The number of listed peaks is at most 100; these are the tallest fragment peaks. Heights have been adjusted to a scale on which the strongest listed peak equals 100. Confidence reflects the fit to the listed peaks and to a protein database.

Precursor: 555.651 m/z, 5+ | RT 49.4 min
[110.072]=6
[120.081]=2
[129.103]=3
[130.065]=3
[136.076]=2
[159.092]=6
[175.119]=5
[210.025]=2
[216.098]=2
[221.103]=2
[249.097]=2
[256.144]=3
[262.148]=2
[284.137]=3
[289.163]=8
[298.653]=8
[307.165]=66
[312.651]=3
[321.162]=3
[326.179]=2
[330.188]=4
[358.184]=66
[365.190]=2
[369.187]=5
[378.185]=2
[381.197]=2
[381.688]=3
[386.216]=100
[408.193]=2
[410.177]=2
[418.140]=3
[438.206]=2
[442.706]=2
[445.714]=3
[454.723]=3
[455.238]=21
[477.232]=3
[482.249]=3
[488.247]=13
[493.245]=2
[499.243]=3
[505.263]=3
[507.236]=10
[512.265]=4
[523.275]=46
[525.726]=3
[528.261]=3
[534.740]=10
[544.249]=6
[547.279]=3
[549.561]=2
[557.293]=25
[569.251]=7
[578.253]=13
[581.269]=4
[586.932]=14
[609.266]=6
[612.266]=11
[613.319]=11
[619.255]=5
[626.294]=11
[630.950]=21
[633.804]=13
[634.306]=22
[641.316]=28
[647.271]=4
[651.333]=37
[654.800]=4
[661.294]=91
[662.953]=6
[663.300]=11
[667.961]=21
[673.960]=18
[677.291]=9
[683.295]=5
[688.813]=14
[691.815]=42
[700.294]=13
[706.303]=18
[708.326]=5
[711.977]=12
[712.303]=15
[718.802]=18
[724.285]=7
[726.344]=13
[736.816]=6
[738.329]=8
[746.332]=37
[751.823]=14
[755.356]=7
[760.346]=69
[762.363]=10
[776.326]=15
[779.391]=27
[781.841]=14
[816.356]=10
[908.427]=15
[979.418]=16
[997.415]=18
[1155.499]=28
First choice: SRNPWNEDQQHGGLSC(+57.02)EQQHPGGR
Confidence: 99%
Other candidates: none
Elemental formula: C112H168N42O40S | Calculated monoisotopic mass: 2773.2124 Da | Share of listed intensity explained: 53% | Cleavages seen: 17 of 23 | Protein match: Microneme protein 2 (BN1205_047640, A0A0F7UZH2) | Residues: 494-517 | Taxon: Toxoplasma gondii | Observed mass: 2773.219 Da
Fragment matches: 175.119 y1 | 289.163 y3 | 386.216 y4 | 523.275 y5 | 651.333 y6 | 779.391 y7 | 908.427 y8 | 454.723 y8²⁺ | 534.740 y9²⁺ | 1155.499 y10 | 578.253 y10²⁺ | 663.300 y12²⁺ | 691.815 y13²⁺ | 760.346 y14²⁺ | 507.236 y14³⁺ | 630.950 y17³⁺ | 673.960 y18³⁺ | 711.977 y19³⁺ | 358.184 b3 | 455.238 b4 | 641.316 b5 | 321.162 b5²⁺ | 755.356 b6 | 378.185 b6²⁺ | 442.706 b7²⁺ | 369.187 y4-NH3 | 634.306 y6-NH3 | 762.363 y7-NH3 | 381.688 y7-NH3²⁺ | 445.714 y8-H2O²⁺ | 569.251 y10-H2O²⁺ | 438.206 b4-NH3 | 312.651 b5-NH3²⁺ | 738.329 b6-NH3 | 330.188 a3 | 613.319 a5 | 418.140 C(+57.02)EQ internal | 110.072 imm H | 159.092 imm W

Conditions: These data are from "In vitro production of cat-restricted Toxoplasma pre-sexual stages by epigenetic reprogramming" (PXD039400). The study covers Homo sapiens and Toxoplasma gondii RH. Sample conditions: strain: RH AP2XII-1 mAID / AP2XI-2 mAID; material: infected human foreskin fibroblast cells; genotype: AP2XII-1 and AP2XI-2 conditional double knockdown (auxin-inducible degron); treatment: indole-3-acetic acid (AP2 depletion); time: 48 h; medium: DMEM with 10% fetal bovine serum. Peptides were produced with trypsin as the protease. Instrument: Q Exactive HF.